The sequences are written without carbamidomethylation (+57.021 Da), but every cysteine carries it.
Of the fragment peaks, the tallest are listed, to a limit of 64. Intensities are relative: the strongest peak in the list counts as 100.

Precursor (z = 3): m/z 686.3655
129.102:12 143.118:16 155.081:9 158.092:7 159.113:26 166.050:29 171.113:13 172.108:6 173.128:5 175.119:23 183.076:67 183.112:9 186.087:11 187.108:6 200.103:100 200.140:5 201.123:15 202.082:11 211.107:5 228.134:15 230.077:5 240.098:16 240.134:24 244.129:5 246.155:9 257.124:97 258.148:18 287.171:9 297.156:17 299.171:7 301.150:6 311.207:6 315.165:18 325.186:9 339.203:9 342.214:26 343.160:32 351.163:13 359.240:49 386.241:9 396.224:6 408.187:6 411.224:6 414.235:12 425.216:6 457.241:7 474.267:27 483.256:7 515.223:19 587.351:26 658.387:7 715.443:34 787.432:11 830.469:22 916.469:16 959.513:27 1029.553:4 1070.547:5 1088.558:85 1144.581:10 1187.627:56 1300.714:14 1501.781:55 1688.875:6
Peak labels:
175.119 → y1 +R
246.155 → y2 +A
359.240 → y3 +L
474.267 → y4 +D
587.351 → y5 +L
715.443 → y6 +K
830.469 → y7 +D
959.513 → y8 +E
1088.558 → y9 +E
1187.627 → y10 +V
1300.714 → y11 +L
1501.781 → y14 +GGS
200.103 → b2 +AQ
257.124 → b3 +G
457.241 → b5 +LS
158.092 → y1-17
342.214 → y3-17
1070.547 → y9-18
183.076 → b2-17
240.098 → b3-17
172.108 → a2
143.118 → internal-GL-28
159.113 → internal-SV-28
171.113 → internal-GL
173.128 → internal-LS-28
183.112 → internal-LS-18
186.087 → internal-QG
187.108 → internal-SV
201.123 → internal-LS
202.082 → internal-GGS
244.129 → internal-DK
299.171 → internal-QGL
301.150 → internal-SVGG
315.165 → internal-GGSL
Call: AQGLSVGGSLVEEDKLDLAR 99%
Formula: C87H149N25O32; Calculated mass: 2056.0800 Da; Bonds covered: 15 of 19; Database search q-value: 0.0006; Measured neutral mass: 2056.075 Da; Order not fixed by the main ion series: A1-Q2, L4-S5, G7-S9

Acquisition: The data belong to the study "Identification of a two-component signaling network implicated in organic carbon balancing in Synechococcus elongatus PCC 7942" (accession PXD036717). Organism of origin: Synechococcus elongatus PCC 7942 = FACHB-805. APEX2 proximity labeling with biotin phenol and H2O2, streptavidin enrichment, SDS-PAGE, in-gel trypsin digestion; nanoLC C18 with Easy-nLC 1000, Q Exactive, top-15 DDA with HCD. Recorded for this sample: strain: PCC 7942; material: cells; genotype: sucrose export strain (CscB-SPS); extract: streptavidin-enriched biotinylated proteins; comparison: RpaA-APEX2 bait versus parent strain without fusion. Digestion protease: trypsin. Spectra from Q Exactive. Multiply charged fragments may be listed at their singly charged m/z, since the data were charge-deconvoluted.